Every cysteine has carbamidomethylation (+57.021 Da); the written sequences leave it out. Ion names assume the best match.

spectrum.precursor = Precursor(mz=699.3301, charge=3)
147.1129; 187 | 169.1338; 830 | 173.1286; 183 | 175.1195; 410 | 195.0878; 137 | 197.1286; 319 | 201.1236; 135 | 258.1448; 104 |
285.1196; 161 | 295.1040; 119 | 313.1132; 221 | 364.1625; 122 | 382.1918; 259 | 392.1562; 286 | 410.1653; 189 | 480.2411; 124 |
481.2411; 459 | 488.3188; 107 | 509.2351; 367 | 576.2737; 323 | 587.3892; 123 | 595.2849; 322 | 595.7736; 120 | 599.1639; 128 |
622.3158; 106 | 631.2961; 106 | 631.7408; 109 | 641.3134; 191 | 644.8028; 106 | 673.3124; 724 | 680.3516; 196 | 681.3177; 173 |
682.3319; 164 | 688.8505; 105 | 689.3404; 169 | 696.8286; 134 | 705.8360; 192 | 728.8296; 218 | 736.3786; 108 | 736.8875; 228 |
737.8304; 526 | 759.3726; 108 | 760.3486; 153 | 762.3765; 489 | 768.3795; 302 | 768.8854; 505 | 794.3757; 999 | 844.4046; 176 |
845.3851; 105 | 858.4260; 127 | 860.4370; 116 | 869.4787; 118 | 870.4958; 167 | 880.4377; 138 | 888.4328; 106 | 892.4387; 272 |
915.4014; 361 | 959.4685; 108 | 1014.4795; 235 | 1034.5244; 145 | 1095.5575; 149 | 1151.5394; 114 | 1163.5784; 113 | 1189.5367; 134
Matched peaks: 175.1195 y1; 631.2961 y5; 760.3486 y6; 888.4328 y7; 959.4685 y8; 480.2411 y8++; 1189.5367 y10; 644.8028 y11++; 673.3124 y12++; 737.8304 y13++; 794.3757 y14++; 892.4387 y16++; 313.1132 b4; 410.1653 b5; 509.2351 b6; 622.3158 b7; 641.3134 y12-CH4SO++; 705.8360 y13-CH4SO++; 728.8296 y13-H2O++; 762.3765 y14-CH4SO++; 860.4370 y16-CH4SO++; 295.1040 b4-H2O; 392.1562 b5-H2O; 285.1196 a4; 481.2411 a6
Leading candidate: [-17.0265]-QGGSPVIEGVDDAKEM[+15.9949]AHTR, 99%
Modified residues: cyclisation to pyroglutamate on the N-terminus and oxidation on M16
Elemental formula: C86H138N26O33S
Precursor mass error: +2.1 ppm
Intensity explained: 47%
Backbone bonds with an ion: 12 of 19
Taxon: Homo sapiens
Observed mass: 2094.968 Da
Residues whose order the peaks leave open: Q1-S4, M16-T19

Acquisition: Organisms in this study: Homo sapiens and Mus musculus. The digesting enzyme was trypsin. Spectra from Q Exactive, fragmentation method HCD.